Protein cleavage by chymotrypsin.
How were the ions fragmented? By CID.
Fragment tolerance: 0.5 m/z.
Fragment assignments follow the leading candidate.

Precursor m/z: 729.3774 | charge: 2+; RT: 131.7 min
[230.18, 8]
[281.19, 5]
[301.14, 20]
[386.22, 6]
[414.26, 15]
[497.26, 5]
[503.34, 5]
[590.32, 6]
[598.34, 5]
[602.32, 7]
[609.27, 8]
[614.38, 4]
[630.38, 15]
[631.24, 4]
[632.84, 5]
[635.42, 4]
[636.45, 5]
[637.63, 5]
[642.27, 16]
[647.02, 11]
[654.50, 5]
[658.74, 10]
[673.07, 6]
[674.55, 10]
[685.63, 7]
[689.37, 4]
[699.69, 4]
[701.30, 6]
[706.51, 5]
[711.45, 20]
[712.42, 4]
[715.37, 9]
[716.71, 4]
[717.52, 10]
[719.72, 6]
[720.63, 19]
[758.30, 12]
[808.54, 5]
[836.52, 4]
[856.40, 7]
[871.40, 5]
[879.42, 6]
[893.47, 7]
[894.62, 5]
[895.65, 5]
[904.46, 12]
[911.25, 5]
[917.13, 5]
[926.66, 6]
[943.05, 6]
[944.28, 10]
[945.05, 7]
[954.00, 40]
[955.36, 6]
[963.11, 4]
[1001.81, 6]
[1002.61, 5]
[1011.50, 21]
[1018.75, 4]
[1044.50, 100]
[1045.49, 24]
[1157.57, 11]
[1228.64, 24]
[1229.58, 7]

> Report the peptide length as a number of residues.
Number of residues: 13.

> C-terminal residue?
Phenylalanine, written F.

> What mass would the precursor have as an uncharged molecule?
First m/z − 1.00728, then × 2: 1456.740 Da.

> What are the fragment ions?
{"503.34": "y4", "602.32": "y5 +V", "701.30": "y6 +V", "1044.50": "y9 +PDM", "1157.57": "y10 +L", "1228.64": "y11 +A", "230.18": "b2 +TQ", "301.14": "b3 +A", "414.26": "b4 +L", "856.40": "b8", "955.36": "b9 +V", "647.02": "b12^2+ +SHL", "609.27": "b6-NH3", "386.22": "a4", "598.34": "a6", "720.63": "parent-H2O^2+", "1045.49": "y9 isotope", "1229.58": "y11 isotope"}

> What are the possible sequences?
{"TQALPDMVVSHLF": 0.99}

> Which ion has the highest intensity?
The ion y9 accounts for m/z 1044.50: the last 9 residues (PDMVVSHLF), charge 1+.

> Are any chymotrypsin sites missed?
The missed-cleavage count is 1, with no cut after L12.

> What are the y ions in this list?
y4, y5, y6, y9, y10 and y11.